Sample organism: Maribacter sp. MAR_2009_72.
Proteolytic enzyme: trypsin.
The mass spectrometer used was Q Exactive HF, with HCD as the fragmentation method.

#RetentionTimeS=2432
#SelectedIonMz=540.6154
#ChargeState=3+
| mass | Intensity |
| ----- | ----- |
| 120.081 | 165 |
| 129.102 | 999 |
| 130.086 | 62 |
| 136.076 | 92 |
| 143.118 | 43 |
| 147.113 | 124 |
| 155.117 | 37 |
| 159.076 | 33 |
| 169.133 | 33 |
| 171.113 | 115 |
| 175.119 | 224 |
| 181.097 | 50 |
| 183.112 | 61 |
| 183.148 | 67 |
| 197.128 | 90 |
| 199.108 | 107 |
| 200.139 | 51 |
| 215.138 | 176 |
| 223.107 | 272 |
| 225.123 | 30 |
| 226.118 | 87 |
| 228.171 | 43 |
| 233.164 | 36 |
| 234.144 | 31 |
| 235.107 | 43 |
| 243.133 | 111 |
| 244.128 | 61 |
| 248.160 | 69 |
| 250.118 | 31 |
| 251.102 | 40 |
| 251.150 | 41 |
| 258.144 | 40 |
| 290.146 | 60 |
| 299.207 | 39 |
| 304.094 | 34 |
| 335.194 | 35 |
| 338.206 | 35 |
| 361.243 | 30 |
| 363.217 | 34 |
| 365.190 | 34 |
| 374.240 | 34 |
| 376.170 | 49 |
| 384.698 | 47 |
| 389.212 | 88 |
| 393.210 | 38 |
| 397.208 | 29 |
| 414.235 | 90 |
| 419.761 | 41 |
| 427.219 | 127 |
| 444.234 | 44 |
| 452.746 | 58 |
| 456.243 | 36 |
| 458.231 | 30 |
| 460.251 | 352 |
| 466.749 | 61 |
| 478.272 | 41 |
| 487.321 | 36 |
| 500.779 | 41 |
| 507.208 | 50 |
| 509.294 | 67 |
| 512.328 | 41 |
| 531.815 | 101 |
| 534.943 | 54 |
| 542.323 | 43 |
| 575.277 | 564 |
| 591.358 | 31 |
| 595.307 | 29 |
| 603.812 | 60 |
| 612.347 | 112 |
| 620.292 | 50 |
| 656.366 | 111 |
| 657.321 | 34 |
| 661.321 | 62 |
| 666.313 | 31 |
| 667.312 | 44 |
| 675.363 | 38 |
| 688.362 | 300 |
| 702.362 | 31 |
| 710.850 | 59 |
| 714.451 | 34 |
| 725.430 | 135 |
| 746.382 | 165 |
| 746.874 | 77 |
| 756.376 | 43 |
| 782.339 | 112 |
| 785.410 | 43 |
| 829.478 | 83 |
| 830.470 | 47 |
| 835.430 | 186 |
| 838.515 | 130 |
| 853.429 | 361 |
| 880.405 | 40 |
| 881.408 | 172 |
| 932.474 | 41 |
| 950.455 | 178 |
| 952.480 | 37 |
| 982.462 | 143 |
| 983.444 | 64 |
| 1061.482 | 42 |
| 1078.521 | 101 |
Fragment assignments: y1 +R at 175.119, y2 +D at 290.146, y3 +V at 389.212, y4 +A at 460.251, y5 +D at 575.277, y6 +L at 688.362, y7 +F at 835.430, y8 +D at 950.455, y9 +Q at 1078.521, y10 2+ +K at 603.812, y11 2+ +D at 661.321, y12 2+ +V at 710.850, y13 2+ +A at 746.382, b2 +KA at 200.139, b3 +V at 299.207, b4 +D at 414.235, b5 +K at 542.323, b7 +QD at 785.410, b7 2+ at 393.210, b8 +F at 932.474, b8 2+ at 466.749, y9-NH3 at 1061.482, b2-NH3 at 183.112, b4-NH3 at 397.208, b4-NH3 2+ at 199.108, b7-NH3 2+ at 384.698, b8-NH3 2+ at 458.231, parent-NH3 3+ at 534.943, imm F at 120.081
Top candidate: KAVDKQDFLDAVDR (firm)
Precursor mass error: -4.4 ppm
Matched intensity: 36%
Cleavages seen: 13 of 13
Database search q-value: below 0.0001
Residues the ladder does not order: none